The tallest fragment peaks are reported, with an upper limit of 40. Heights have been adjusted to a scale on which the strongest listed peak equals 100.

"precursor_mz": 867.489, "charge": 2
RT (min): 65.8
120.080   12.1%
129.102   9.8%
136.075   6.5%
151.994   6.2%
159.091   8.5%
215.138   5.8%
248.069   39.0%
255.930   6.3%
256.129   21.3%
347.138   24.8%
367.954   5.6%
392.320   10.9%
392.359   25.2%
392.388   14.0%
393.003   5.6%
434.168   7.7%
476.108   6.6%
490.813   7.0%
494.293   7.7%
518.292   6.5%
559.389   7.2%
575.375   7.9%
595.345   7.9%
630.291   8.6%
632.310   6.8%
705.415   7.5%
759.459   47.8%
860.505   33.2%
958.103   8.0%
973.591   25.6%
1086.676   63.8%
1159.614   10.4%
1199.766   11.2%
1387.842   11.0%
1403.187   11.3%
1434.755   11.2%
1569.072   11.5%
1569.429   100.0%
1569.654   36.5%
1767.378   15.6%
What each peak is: 575.38 -> y5 | 759.46 -> y7 | 860.51 -> y8 | 973.59 -> y9 | 1086.68 -> y10 | 1199.77 -> y11 | 1387.84 -> y13 | 248.07 -> b2 | 347.14 -> b3 | 434.17 -> b4 | 129.10 -> y1-H2O | 630.29 -> b6-H2O | 215.14 -> internal TI
Putative IDs:
* SC[Carbamidomethyl]VSTIIITPSTILTK [0.99]
Theoretical neutral mass: 1732.9645 Da; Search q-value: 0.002; Neutral mass: 1732.963 Da; Residues whose order the peaks leave open: S1-C2, P10-S11, T12-K16

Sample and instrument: In terms of species, the sample is from Schistosoma mansoni. Recorded for this sample: material: esophageal fragment of adult worm; time: adult, 45 days after mouse infection. The protease here was trypsin. Data were collected on Q Exactive HF.